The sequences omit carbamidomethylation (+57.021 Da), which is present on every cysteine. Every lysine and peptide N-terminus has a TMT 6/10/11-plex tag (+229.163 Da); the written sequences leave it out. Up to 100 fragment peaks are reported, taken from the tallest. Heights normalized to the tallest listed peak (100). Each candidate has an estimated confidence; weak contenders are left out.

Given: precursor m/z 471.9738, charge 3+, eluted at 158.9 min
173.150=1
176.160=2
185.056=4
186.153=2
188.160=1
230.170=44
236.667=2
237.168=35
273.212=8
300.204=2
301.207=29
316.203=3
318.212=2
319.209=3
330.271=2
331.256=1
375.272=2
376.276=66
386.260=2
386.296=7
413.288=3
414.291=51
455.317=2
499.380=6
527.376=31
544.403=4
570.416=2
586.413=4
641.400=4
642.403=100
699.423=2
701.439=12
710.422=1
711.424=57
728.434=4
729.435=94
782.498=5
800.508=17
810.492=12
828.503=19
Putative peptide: ALIDSVIPK 99%
PTMs: only the fixed ones
Annotation: 230.170: tag ion; 237.168: y2++; 273.212: a1; 301.207: b1; 376.276: y1; 386.296: a2; 414.291: b2; 455.317: y2-H2O; 499.380: a3; 527.376: b3; 586.413: y3; 642.403: b4; 701.439: a5; 711.424: b5-H2O; 729.435: b5; 800.508: a6; 810.492: b6-H2O; 828.503: b6

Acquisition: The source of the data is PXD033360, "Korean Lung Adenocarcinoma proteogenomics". The sample under study is from Homo sapiens. Experimental condition: material: lung tissue; clinical group: never-smoker lung adenocarcinoma without EGFR or ALK alteration; extract: tryptic peptides, high-pH reversed-phase fraction, global proteome; fraction: 19. Digestion of the proteins employed trypsin. Spectra from Q Exactive, fragmentation method HCD.